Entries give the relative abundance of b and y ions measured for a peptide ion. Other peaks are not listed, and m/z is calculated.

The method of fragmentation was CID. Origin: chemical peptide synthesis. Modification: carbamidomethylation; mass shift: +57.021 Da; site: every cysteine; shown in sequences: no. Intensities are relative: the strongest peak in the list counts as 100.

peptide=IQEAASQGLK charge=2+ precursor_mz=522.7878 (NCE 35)
(147.113, 1) (y1);(242.150, 28) (b2);(260.197, 1) (y2);(302.177, 1) (y6^2);
(317.218, 3) (y3);(337.695, 1) (y7^2);(371.193, 12) (b3);(402.217, 1) (y8^2);
(442.230, 5) (b4);(445.277, 2) (y4);(466.246, 12) (y9^2);(532.309, 11) (y5);
(600.299, 1) (b6);(603.346, 14) (y6);(674.383, 27) (y7);(728.357, 1) (b7);
(785.379, 3) (b8);(803.426, 100) (y8);(898.463, 4) (b9);(931.484, 2) (y9)

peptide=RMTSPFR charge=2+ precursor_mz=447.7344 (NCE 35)
(175.119, 52) (y1);(287.144, 7) (b5^2);(288.149, 18) (b2);(304.164, 1) (y5^2);
(322.187, 22) (y2);(360.679, 6) (b6^2);(369.684, 10) (y6^2);(389.197, 25) (b3);
(476.229, 44) (b4);(506.272, 16) (y4);(573.281, 36) (b5);(607.320, 34) (y5);
(720.350, 100) (b6);(738.360, 65) (y6)

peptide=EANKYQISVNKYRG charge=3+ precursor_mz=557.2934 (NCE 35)
(198.106, 1) (y3^2);(201.087, 3) (b2);(222.116, 1) (b4^2);(232.140, 3) (y2);
(262.153, 2) (y4^2);(315.130, 2) (b3);(319.174, 12) (y5^2);(368.709, 10) (y6^2);
(395.204, 28) (y3);(412.225, 33) (y7^2);(424.219, 3) (b7^2);(467.735, 3) (b8^2);
(468.767, 16) (y8^2);(517.269, 3) (b9^2);(523.299, 22) (y4);(532.796, 30) (y9^2);
(574.291, 1) (b10^2);(606.288, 4) (b5);(614.328, 100) (y10^2);(637.342, 57) (y5);
(638.338, 20) (b11^2);(678.375, 18) (y11^2);(734.347, 6) (b6);(735.397, 26) (y12^2);
(736.410, 29) (y6);(770.915, 3) (y13^2);(823.442, 28) (y7);(847.431, 4) (b7);
(934.463, 2) (b8);(936.526, 6) (y8);(1033.531, 1) (b9);(1064.585, 1) (y9);
(1147.574, 1) (b10);(1227.648, 1) (y10)

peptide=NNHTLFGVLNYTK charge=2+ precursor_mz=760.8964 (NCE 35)
(229.093, 1) (b2);(248.160, 3) (y2);(364.180, 1) (b6^2);(366.152, 9) (b3);
(369.213, 1) (y6^2);(392.690, 1) (b7^2);(411.224, 6) (y3);(442.225, 1) (b8^2);
(467.200, 14) (b4);(471.258, 1) (y8^2);(525.267, 18) (y4);(555.788, 1) (b10^2);
(578.324, 1) (y10^2);(580.284, 11) (b5);(638.351, 100) (y5);(646.854, 84) (y11^2);
(687.844, 4) (b12^2);(703.875, 16) (y12^2);(727.352, 28) (b6);(737.419, 10) (y6);
(784.374, 4) (b7);(794.441, 55) (y7);(883.442, 19) (b8);(941.509, 56) (y8);
(996.526, 19) (b9);(1054.593, 46) (y9);(1110.569, 9) (b10);(1155.641, 57) (y10);
(1273.632, 9) (b11);(1292.700, 15) (y11);(1374.680, 6) (b12);(1406.743, 1) (y12)

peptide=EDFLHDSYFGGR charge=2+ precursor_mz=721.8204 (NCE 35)
(232.140, 1) (y2);(245.077, 6) (b2);(289.162, 8) (y3);(343.666, 1) (y6^2);
(392.145, 18) (b3);(401.180, 1) (y7^2);(422.677, 1) (b7^2);(436.230, 16) (y4);
(469.709, 69) (y8^2);(504.209, 1) (b8^2);(505.229, 3) (b4);(526.251, 15) (y9^2);
(577.743, 1) (b9^2);(599.786, 55) (y10^2);(606.254, 1) (b10^2);(642.288, 25) (b5);
(657.299, 12) (y11^2);(686.326, 54) (y6);(757.315, 15) (b6);(801.353, 100) (y7);
(844.347, 5) (b7);(938.411, 96) (y8);(1007.411, 6) (b8);(1051.496, 14) (y9);
(1154.479, 6) (b9);(1198.564, 3) (y10);(1211.500, 2) (b10);(1268.522, 1) (b11);
(1313.591, 1) (y11)